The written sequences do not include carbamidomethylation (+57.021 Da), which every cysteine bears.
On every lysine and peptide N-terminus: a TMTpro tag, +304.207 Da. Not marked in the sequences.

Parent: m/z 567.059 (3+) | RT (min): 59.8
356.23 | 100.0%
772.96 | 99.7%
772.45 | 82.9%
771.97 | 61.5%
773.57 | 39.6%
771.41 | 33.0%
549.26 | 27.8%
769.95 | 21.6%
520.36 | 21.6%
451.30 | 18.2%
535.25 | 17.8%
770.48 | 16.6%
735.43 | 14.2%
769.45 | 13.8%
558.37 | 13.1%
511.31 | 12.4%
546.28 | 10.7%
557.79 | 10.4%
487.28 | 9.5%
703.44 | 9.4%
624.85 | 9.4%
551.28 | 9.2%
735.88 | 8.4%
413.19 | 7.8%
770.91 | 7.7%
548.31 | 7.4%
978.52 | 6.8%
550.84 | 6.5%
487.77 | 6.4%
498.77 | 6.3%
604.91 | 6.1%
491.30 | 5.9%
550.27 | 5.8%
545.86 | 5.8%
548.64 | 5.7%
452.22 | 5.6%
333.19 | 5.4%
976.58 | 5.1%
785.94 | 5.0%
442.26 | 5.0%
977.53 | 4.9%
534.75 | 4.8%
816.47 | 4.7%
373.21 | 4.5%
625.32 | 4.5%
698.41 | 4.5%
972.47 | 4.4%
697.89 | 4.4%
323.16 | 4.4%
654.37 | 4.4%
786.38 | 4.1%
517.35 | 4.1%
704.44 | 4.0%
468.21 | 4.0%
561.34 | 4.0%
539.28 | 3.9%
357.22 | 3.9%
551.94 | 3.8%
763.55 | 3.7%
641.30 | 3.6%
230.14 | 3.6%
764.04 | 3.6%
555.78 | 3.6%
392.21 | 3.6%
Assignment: SVLVIKK (0.90)
Mods: only the fixed ones | Formula: C61[13C]21H146N12[15N]6O18 | Monoisotopic mass: 1698.1589 Da | Matched intensity: 8% | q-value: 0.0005 | Protein match: NAD kinase (NADK, O95544) | Organism: Homo sapiens
Peak assignments:
y1	451.30
y5²⁺	604.91
b1	392.21
b2	491.30
b4	703.44
b5	816.47
b6²⁺	624.85
y1 iso1	452.22
b4 iso1	704.44

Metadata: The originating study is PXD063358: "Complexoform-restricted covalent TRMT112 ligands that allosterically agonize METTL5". Sample: Homo sapiens. Sample conditions: strain: Ramos; material: cells; extract: streptavidin enrichment of probe-labelled proteins (protein-directed ABPP); method: TMT multiplex, MS3, Orbitrap; multiplexed conditions: DMSO or competitors FWG-1A, FWG-1B, FWG-2A, FWG-2B (50 µM, 3 h) followed by alkyne probes FWG-3A, FWG-3B, FWG-4A, FWG-4B (10 µM, 1 h); fraction: 01. Digestion: trypsin. Frag. method: CID. Low-resolution MS/MS; allow 0.5 m/z on fragment masses.